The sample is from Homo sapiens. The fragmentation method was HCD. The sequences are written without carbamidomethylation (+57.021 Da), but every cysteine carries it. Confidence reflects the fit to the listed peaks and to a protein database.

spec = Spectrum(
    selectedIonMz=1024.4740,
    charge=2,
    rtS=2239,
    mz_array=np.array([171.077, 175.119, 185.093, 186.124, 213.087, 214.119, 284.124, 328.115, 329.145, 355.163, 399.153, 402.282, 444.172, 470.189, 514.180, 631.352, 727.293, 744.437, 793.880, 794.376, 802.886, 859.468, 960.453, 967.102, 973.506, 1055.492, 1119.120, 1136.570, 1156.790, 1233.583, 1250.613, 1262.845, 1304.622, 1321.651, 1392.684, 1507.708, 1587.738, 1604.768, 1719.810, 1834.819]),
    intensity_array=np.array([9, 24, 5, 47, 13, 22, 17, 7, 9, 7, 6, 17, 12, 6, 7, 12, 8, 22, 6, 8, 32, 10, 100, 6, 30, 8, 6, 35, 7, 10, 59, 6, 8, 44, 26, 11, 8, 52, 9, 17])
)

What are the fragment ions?
175.119 is y1; 185.093 is DP-CO internal; 186.124 is a2; 213.087 is DP internal; 214.119 is b2; 284.124 is PDA internal; 328.115 is DDP internal; 329.145 is b3; 355.163 is PDAA internal; 399.153 is DPDA internal; 402.282 is y3; 444.172 is b4; 631.352 is y5; 727.293 is b7; 744.437 is y6; 793.880 is y14-H2O²⁺; 794.376 is y14-NH3²⁺; 802.886 is y14²⁺; 859.468 is y7; 973.506 is y8; 1136.570 is y9; 1233.583 is y10-NH3; 1250.613 is y10; 1304.622 is y11-NH3; 1321.651 is y11; 1392.684 is y12; 1507.708 is y13; 1587.738 is y14-NH3; 1604.768 is y14; 1834.819 is y16

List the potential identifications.
NVDDPDAANYNDINDVKR
ID confidence: 0.99
Competing matches: -

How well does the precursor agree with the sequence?
Theoretical m/z 1024.4694; mass error +4.5 ppm.

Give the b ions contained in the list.
b2, b3, b4 and b7.

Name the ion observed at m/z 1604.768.
Ion: y14. m/z: 1604.768. Corresponds to the last 14 residues (PDAANYNDINDVKR), charge 1+.

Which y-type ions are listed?
y1, y3, y5, y6, y7, y8, y9, y10, y11, y12, y13, y14 and y16.